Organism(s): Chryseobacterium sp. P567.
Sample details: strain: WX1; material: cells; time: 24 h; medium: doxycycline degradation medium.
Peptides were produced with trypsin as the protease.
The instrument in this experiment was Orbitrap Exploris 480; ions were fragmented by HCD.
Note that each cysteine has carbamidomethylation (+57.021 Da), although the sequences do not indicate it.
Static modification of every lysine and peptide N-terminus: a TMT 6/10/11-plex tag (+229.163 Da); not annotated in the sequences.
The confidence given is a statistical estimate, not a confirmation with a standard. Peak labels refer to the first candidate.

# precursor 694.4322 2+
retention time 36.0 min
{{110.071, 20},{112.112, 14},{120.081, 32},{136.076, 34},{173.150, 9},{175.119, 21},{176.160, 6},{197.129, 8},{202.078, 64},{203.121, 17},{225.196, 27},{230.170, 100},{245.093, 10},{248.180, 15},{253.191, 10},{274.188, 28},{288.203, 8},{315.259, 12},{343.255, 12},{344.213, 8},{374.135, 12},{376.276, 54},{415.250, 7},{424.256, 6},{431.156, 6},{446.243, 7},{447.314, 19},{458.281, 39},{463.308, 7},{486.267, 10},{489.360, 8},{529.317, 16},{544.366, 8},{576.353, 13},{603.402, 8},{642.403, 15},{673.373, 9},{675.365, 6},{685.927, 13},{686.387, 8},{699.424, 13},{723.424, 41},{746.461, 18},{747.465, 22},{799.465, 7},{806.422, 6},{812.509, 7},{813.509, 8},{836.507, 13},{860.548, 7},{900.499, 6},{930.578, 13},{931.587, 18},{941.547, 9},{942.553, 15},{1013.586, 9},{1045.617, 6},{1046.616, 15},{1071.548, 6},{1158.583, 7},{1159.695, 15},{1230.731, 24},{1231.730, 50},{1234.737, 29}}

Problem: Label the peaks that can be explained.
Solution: 376.276 (y1 +K), 447.314 (y2 +A), 576.353 (y3 +E), 746.461 (y5 +GI), 930.578 (y7 +AL), 1045.617 (y8 +D), 343.255 (b1 +L), 458.281 (b2 +D), 529.317 (b3 +A), 642.403 (b4 +L), 699.424 (b5 +G), 812.509 (b6 +I), 941.547 (b7 +E), 315.259 (a1), 685.927 (precursor-NH3 2+), 230.170 (whole tag)

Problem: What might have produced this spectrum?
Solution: LDALGIEAK (high, 99%)

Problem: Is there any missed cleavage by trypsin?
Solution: The peptide contains none.

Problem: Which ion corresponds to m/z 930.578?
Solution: For m/z 930.578, the assignment is y7: the last 7 residues (ALGIEAK), charge 1+.